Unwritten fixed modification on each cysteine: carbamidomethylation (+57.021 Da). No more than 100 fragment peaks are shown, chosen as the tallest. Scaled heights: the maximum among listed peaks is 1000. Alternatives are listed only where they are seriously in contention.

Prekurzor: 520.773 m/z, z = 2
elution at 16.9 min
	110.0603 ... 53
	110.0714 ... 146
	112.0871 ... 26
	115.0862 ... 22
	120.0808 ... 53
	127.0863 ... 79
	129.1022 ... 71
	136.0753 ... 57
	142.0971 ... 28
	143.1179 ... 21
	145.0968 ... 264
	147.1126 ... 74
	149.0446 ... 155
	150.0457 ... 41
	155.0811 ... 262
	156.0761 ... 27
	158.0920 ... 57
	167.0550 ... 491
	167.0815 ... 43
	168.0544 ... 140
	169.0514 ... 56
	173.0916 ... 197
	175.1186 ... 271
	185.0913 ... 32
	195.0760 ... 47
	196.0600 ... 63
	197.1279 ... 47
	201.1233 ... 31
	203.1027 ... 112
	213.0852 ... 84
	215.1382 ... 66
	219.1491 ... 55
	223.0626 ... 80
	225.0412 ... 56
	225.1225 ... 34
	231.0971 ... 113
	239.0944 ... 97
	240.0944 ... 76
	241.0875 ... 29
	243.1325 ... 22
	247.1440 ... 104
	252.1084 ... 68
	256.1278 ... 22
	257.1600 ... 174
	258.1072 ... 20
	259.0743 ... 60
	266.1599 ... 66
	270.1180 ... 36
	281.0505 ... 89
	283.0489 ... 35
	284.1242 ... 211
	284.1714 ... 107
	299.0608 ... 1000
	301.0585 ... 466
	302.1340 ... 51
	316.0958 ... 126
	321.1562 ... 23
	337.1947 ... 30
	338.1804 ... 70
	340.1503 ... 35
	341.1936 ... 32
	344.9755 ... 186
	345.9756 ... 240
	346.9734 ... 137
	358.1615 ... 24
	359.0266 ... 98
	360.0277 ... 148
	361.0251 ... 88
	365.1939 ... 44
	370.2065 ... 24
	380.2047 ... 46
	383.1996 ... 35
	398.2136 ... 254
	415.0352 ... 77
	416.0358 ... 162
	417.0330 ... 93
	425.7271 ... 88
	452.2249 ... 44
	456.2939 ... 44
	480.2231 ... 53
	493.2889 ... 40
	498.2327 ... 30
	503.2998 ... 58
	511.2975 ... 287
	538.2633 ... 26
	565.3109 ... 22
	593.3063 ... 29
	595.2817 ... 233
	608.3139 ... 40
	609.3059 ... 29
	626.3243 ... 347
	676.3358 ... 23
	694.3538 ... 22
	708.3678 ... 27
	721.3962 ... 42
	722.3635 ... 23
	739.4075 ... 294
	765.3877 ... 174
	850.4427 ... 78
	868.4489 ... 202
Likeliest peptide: ATELDIGGHK
Probability: 0.99
PTMs: none | Chemical formula: C44H73N13O16 | Explained intensity: 32% | Cleavages seen: 8 of 9 | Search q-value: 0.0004 | Termini: one end was not made by the enzyme | Order not shown by the fragments: A1-T2
Fragment assignments: 110.0714 (imm. H), 129.1022 (y1-H2O), 145.0968 (a2), 147.1126 (y1), 155.0811 (b2-H2O), 173.0916 (b2), 252.1084 (internal GGH), 266.1599 (y2-H2O), 284.1242 (b3-H2O), 284.1714 (y2), 302.1340 (b3), 340.1503 (internal ELD-H2O), 341.1936 (y3), 358.1615 (internal ELD), 365.1939 (internal IGGH), 370.2065 (y7++), 380.2047 (y4-H2O), 398.2136 (y4), 425.7271 (y8-H2O++), 511.2975 (y5), 608.3139 (y6-H2O), 626.3243 (y6), 721.3962 (y7-H2O), 739.4075 (y7), 850.4427 (y8-H2O), 868.4489 (y8)

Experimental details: The protein sample was treated with trypsin for digestion. Mass spectrometer: Q Exactive. Fragmentation method: HCD.